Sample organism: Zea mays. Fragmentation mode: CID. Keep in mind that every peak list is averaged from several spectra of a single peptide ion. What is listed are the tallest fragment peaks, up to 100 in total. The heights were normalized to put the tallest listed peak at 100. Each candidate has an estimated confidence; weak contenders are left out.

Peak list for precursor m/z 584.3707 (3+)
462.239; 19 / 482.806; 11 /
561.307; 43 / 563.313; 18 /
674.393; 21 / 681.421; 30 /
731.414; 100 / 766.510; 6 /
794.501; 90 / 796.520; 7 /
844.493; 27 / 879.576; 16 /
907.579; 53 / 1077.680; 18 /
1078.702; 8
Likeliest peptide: KPIALSAIILGLVMVGR (fairly confident, 90%)
PTMs: none
Theoretical neutral mass: 1750.0903 Da
Explained intensity: 91%
Bonds covered: 7 of 16
Order not shown by the fragments: K1-A7, M14-R17
Peak annotations: y4 462.239; y5 561.307; y6 674.393; b7 681.421; y7 731.414; a8 766.510; b8 794.501; y8 844.493; a9 879.576; b9 907.579; b11 1077.680